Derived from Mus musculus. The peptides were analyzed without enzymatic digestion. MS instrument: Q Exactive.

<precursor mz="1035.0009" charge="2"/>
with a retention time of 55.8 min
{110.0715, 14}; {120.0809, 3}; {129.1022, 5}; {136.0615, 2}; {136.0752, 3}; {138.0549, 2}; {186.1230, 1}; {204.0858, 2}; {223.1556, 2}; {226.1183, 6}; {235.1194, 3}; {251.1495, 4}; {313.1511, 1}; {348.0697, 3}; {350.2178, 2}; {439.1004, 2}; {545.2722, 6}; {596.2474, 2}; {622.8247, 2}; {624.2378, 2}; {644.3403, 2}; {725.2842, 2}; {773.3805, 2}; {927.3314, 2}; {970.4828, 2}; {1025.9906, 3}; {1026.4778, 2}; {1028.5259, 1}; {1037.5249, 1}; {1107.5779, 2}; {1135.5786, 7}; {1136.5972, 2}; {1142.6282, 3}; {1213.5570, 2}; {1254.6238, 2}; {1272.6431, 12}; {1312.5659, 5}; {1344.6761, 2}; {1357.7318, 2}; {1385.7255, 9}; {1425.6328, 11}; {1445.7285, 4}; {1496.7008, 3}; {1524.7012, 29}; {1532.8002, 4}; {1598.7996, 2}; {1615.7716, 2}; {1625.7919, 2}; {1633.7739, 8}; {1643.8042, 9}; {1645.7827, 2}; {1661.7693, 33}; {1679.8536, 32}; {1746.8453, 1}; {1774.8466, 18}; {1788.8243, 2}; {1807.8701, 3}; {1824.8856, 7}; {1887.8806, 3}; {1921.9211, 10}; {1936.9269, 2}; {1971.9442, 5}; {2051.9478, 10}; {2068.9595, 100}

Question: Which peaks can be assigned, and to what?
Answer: imm H 110.0715; imm F 120.0809; imm Y 136.0752; int. HL-CO 223.1556; int. PH 235.1194; int. HL 251.1495; int. IVH 350.2178; y4 545.2722; a5 596.2474; b5 624.2378; y5 644.3403; b6 725.2842; b8 927.3314; y17-H2O^2 970.4828; p-H2O^2 1025.9906; p-NH3^2 1026.4778; y10 1142.6282; b12 1312.5659; y12 1344.6761; b13 1425.6328; y13 1445.7285; a14 1496.7008; b14 1524.7012; a15 1633.7739; b15 1661.7693; y15 1679.8536; a16 1746.8453; b16 1774.8466; b17 1921.9211; p 2068.9595

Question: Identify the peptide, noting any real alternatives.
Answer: (pyro)-QYDPHTSDGRTAIVHLFE 90%

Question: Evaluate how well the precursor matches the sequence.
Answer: Calculated m/z: 1034.9898; error: +10.7 ppm.

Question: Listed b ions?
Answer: b5, b6, b8, b12, b13, b14, b15, b16 and b17.

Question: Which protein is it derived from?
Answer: Pancreatic alpha-amylase 2a5 (Amy2a5, P00688), residues 16 to 33 (other genes whose proteins hold it: 3).

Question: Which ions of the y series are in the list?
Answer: y4, y5, y10, y12, y13 and y15.